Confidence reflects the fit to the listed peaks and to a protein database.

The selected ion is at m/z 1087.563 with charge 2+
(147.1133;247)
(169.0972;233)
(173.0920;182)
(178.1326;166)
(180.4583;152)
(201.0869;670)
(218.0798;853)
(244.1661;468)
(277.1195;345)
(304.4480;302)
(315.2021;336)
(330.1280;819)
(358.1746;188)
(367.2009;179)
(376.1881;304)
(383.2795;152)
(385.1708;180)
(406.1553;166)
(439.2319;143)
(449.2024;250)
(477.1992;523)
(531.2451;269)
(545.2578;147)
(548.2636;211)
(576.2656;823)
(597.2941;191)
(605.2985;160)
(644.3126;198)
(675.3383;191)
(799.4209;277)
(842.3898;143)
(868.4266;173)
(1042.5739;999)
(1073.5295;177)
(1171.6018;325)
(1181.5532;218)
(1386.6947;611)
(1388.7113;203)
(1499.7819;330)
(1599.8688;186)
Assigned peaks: {"y1+": 147.1133, "internal AP": 169.0972, "a2+": 173.0920, "b2+": 201.0869, "y2+": 244.1661, "internal EF": 277.1195, "y3+": 315.2021, "b3+": 330.1280, "internal EFV-H2O": 358.1746, "internal EFV": 376.1881, "a4+": 449.2024, "b4+": 477.1992, "b5+": 576.2656, "b6+": 675.3383, "y10+": 1042.5739, "y11+": 1171.6018, "y13+": 1386.6947, "y14+": 1499.7819}
Best match: AEEFVVLSQEPSVTETIAPK
Probability correct: 99%
Elemental formula: C97H156N22O34
Bonds covered: 11 of 19
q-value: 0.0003
From protein: E1A-binding protein p400 (EP400, Q96L91)
Location: 2079-2098
Taxon: Homo sapiens
Order taken from the database: A1-E2, S8-Q9, P11-I17

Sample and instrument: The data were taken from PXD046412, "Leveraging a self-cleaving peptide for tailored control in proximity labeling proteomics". The sample analysed here came from Homo sapiens. Conditions of this sample: material: cells; extract: streptavidin pull-down of biotinylated proteins. The digest was prepared with trypsin. MS/MS acquired on Q Exactive HF. Multiply charged fragments may be listed at their singly charged m/z, since the data were charge-deconvoluted.